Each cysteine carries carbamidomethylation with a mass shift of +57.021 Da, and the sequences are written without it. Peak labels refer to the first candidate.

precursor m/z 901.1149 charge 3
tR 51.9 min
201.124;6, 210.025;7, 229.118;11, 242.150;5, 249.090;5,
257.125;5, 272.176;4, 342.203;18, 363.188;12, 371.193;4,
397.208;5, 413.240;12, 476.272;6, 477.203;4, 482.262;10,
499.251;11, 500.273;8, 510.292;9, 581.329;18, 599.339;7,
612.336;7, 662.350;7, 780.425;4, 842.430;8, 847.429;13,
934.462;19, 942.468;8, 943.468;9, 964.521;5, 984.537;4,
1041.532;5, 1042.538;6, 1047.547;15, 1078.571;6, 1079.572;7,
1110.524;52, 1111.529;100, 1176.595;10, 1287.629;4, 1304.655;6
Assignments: 363.188 [y3], 476.272 [y4], 662.350 [y5], 847.429 [y7], 934.462 [y8], 1047.547 [y9], 1176.595 [y10], 1304.655 [y11], 242.150 [b2], 499.251 [b4], 612.336 [b5], 842.430 [b7], 1287.629 [y11-NH3], 371.193 [int(QEI)]
Sequences that fit:
#1 IQQEITELEGQQQELSGQWLSEK (confidence 0.99)
Elemental formula: C116H185N31O43
Precursor mass error: -0.5 ppm
Cleavages seen: 12 of 22

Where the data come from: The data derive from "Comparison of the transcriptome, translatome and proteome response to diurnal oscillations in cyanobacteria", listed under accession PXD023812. The sample comes from Synechocystis sp. PCC 6803 substr. GT-I. Recorded for this sample: strain: PCC 6803 substrain GT-I; material: cells; medium: BG-11; setting: turbidostat photobioreactor, artificial day-night light regime, 7% CO2. Digestion protease: trypsin. These are HCD spectra acquired on Q Exactive HF.